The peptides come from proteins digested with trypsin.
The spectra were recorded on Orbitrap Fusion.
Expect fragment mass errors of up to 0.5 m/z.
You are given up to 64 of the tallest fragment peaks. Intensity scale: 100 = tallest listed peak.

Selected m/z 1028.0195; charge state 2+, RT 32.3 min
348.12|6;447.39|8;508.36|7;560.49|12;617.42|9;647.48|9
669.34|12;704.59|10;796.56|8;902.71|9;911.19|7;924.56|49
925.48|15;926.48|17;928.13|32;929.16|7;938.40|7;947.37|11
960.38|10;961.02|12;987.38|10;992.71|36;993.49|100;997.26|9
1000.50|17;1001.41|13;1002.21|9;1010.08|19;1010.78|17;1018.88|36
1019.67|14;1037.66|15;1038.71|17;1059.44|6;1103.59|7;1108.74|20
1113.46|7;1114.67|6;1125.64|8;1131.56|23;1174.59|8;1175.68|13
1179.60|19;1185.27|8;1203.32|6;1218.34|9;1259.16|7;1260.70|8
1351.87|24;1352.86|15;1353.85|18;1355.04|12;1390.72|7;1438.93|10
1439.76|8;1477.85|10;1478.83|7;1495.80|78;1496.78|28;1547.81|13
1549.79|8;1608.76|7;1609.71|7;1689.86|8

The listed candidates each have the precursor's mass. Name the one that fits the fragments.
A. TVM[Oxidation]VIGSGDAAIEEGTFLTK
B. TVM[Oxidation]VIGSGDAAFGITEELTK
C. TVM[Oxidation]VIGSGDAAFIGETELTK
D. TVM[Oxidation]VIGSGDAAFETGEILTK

A: TVM[Oxidation]VIGSGDAAIEEGTFLTK.

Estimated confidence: 0.99
Ion assignments:
ion	m/z
b3	348.12
b4	447.39
y4	508.36
b5	560.49
b6	617.42
b7	704.59
y8	924.56
y8 M+1	925.48
y18²⁺	928.13
b10	947.37
b11-H2O	1000.50
b11-H2O M+1	1001.41
precursor-H2O²⁺	1018.88
y9	1037.66
a12	1103.59
y10	1108.74
b12-H2O	1113.46
b12	1131.56
y11	1179.60
b13	1260.70
y13	1351.87
y13 M+1	1352.86
y14	1438.93
y14 M+1	1439.76
y15-H2O	1477.85
y15	1495.80
y15 M+1	1496.78
b16	1547.81
y16	1608.76
y16 M+1	1609.71
y17-H2O	1689.86